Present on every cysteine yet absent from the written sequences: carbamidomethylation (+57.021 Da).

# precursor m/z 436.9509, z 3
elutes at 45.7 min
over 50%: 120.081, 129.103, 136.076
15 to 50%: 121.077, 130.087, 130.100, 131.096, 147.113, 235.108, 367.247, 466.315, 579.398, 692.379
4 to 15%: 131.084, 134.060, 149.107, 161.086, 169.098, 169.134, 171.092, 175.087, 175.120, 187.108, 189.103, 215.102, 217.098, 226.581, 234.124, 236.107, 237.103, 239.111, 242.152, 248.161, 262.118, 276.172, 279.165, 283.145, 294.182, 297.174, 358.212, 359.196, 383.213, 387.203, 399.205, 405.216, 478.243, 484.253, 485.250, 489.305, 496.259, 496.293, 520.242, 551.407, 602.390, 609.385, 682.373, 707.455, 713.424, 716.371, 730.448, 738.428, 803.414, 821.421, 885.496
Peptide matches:
1. RPLVLQLLQTK, 99%
Formula: C60H109N17O15 | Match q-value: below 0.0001 | Observed mass: 1307.831 Da | Residues the ladder does not order: R1-L3, L8-Q9
Ion assignments: y1-H2O 129.103; y1-NH3 130.087; y1 147.113; b3-H2O(2+) 175.120; y2 248.161; y3-H2O 358.212; y3-NH3 359.196; b3 367.247; b4 466.315; y4 489.305; a5 551.407; b5 579.398; y5 602.390; b6 707.455; y6-NH3 713.424; y6 730.448

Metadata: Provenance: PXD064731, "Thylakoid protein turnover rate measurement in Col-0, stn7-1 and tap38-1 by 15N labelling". Sample origin: Arabidopsis thaliana. Conditions of this sample: strain: Col-0; genotype: wild type; treatment: 15N metabolic labelling. Digest: trypsin. Note that the data were acquired on Orbitrap Exploris 240 with HCD fragmentation.